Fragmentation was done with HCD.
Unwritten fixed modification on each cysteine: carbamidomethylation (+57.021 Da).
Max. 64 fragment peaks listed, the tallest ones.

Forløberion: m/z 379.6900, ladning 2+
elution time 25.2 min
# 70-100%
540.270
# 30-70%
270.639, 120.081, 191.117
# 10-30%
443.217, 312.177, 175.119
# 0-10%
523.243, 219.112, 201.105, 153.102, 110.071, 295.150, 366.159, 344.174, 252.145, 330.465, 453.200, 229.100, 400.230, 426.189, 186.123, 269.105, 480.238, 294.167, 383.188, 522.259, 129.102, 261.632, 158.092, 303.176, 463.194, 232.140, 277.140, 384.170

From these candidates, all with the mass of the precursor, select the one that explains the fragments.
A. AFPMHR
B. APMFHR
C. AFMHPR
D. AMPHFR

(A)
b and y ions with a match: 7 for A, 3 for B, 5 for C and 2 for D.

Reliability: very strong, 99%
Marked peaks:
110.071  Imm-H
120.081  Imm-F
158.092  y1-NH3
175.119  y1
191.117  a2
201.105  internal-PM-CO
219.112  b2
229.100  internal-PM
269.105  internal-MH
270.639  y4++
294.167  y2-H2O
295.150  y2-NH3
312.177  y2
344.174  y5++
366.159  internal-PMH
426.189  y3-NH3
443.217  y3
522.259  y4-H2O
523.243  y4-NH3
540.270  y4